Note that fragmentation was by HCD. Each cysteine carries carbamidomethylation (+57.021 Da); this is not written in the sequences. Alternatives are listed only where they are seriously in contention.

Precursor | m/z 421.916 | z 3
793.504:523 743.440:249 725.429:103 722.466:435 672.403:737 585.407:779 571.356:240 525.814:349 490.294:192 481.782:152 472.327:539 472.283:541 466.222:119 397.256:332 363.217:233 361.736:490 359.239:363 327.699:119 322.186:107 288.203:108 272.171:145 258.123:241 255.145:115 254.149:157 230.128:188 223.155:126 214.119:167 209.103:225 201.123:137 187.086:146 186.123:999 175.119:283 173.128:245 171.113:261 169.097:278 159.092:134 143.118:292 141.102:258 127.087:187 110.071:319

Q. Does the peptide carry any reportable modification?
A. None to report.

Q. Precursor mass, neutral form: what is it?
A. Neutral mass: 1262.726 Da; formula: (m/z − 1.00728) × 3.

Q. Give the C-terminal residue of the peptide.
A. Residue: arginine (R).

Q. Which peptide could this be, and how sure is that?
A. NVAWAHILALR (99%)

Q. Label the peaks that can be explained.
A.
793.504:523[y7] 743.440:249[?] 725.429:103[?] 722.466:435[y6] 672.403:737[?] 585.407:779[y5] 571.356:240[?] 525.814:349[y9(2+)] 490.294:192[y8(2+)] 481.782:152[y8-NH3(2+)] 472.327:539[y4] 472.283:541[?] 466.222:119[AWAH internal] 397.256:332[y7(2+)] 363.217:233[?] 361.736:490[y6(2+)] 359.239:363[y3] 327.699:119[?] 322.186:107[AHI internal] 288.203:108[y2] 272.171:145[?] 258.123:241[AW internal] 255.145:115[?] 254.149:157[?] 230.128:188[AW-CO internal] 223.155:126[?] 214.119:167[b2] 209.103:225[AH internal] 201.123:137[?] 187.086:146[?] 186.123:999[a2] 175.119:283[y1] 173.128:245[?] 171.113:261[VA internal] 169.097:278[?] 159.092:134[immonium W] 143.118:292[VA-CO internal] 141.102:258[?] 127.087:187[?] 110.071:319[immonium H]

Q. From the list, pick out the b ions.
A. b2.

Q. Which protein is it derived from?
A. 3 beta-hydroxysteroid dehydrogenase/Delta 5-->4-isomerase type 1 (HSD3B1, P14060), residues 228 to 238 (not unique: other genes encoding it, 1).

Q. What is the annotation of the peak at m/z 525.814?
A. At m/z 525.814 the ion is y9(2+), which denotes the last 9 residues (AWAHILALR), charge 2+.